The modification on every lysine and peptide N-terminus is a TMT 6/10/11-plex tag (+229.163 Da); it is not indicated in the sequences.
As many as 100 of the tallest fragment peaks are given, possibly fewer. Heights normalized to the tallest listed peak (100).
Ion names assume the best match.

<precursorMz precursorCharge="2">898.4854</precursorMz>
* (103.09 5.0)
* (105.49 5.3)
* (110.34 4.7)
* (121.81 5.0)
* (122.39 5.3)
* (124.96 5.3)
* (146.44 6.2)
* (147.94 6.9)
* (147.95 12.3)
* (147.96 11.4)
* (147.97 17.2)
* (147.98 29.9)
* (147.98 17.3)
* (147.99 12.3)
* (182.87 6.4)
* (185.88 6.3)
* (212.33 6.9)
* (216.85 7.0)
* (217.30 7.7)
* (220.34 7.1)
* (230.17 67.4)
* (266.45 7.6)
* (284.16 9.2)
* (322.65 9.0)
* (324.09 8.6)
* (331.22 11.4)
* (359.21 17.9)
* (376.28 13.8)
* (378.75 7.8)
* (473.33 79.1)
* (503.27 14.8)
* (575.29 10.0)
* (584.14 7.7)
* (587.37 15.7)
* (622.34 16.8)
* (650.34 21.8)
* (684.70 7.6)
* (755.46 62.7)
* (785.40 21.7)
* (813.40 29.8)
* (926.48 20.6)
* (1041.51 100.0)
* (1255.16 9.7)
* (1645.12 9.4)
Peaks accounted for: 376.28 -> y1 | 473.33 -> y2 | 587.37 -> y3 | 755.46 -> y5 | 359.21 -> b1 | 503.27 -> b3 | 650.34 -> b4 | 813.40 -> b5 | 926.48 -> b6 | 1041.51 -> b7 | 331.22 -> a1 | 622.34 -> a4 | 785.40 -> a5 | 230.17 -> whole tag
Putative IDs:
1. EGSFYLDPANPK [near certain, 99%]
Mods: only the fixed ones | Formula: C77[13C]8H128N16[15N]2O24 | Monoisotopic mass: 1794.9558 Da | Error: +0.3 ppm | Bonds covered: 9 of 11 | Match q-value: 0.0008 | Organism: Canis lupus | Residues the ladder does not order: G2-S3, P8-A9

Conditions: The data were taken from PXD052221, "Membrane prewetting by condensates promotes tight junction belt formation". Organism of origin: Canis lupus familiaris. Experimental condition: strain: MDCK-II. The proteins were cleaved with trypsin. The experiment used Orbitrap Fusion Lumos as its mass spectrometer.